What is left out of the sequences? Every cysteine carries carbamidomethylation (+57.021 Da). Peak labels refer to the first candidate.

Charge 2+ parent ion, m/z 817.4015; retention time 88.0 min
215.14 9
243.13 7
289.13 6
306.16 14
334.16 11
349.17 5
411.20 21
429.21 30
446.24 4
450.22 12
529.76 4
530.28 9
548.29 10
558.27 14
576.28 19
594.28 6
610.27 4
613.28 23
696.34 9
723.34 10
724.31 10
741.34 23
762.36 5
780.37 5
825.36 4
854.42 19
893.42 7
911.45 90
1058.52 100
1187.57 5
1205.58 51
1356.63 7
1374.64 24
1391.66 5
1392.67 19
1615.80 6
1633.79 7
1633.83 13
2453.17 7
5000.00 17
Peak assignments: {"215.14": "a2", "243.13": "b2", "306.16": "int. WF-CO", "334.16": "int. WF", "349.17": "y3", "411.20": "b3-H2O", "429.21": "b3", "446.24": "int. FGLQ", "450.22": "y4", "529.76": "y9^2", "548.29": "a4", "558.27": "b4-H2O", "576.28": "b4", "613.28": "y5", "696.34": "y11^2", "723.34": "b5", "724.31": "y6-NH3", "741.34": "y6", "762.36": "b6-H2O", "780.37": "b6", "854.42": "y7", "911.45": "y8", "1058.52": "y9", "1187.57": "y10-H2O", "1205.58": "y10", "1374.64": "y11-NH3", "1391.66": "y11", "1633.79": "p"}
Assignment: EIWFFGLQYTDSK
Chance of being right: 0.99
Theoretical neutral mass: 1632.7824 Da
Precursor error: +3.7 ppm
Explained intensity: 84%
Neutral mass: 1632.788 Da

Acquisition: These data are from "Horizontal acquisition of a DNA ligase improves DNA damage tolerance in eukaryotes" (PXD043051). Material from Adineta vaga was analysed. Protease for the digest: trypsin. The data come from timsTOF Pro.